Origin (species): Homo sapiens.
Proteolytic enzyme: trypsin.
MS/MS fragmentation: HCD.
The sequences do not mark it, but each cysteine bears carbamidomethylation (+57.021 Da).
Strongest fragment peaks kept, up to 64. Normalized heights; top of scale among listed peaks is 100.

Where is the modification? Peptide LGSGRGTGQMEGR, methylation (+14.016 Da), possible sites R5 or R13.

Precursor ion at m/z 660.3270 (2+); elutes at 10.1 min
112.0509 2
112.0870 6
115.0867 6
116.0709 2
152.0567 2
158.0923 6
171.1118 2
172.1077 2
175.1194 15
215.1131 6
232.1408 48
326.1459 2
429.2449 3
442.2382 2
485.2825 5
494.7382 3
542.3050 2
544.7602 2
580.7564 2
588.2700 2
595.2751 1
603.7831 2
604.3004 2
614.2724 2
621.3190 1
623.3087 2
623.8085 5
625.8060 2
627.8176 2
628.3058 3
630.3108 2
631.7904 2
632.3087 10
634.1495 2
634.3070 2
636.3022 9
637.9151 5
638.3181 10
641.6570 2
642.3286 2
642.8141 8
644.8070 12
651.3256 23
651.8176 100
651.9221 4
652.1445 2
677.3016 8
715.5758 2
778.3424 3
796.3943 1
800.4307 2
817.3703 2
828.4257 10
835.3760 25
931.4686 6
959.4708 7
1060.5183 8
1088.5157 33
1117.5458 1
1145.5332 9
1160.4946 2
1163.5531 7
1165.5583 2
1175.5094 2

Supporting ion data: y2 at 232.1408, y8 at 835.3760 and b11 at 1088.5157. Fit: R5, not R13. The site turns out to be R5: LGSGR(me)GTGQMEGR.

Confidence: firm, 99%
Annotation: y1 175.1194, y2 232.1408, y6 677.3016, y7 778.3424, y8 835.3760, y12(2+) 603.7831, b2 171.1118, b5 485.2825, b6 542.3050, b9 828.4257, b10 959.4708, b11 1088.5157, b11(2+) 544.7602, b12 1145.5332, y1-17 158.0923, y2-17 215.1131, y8-18 817.3703, y9-17(2+) 494.7382, y12-17(2+) 595.2751, a9 800.4307, a11 1060.5183, a12 1117.5458, precursor-18(2+) 651.3256, precursor-17(2+) 651.8176, immonium R-17 112.0870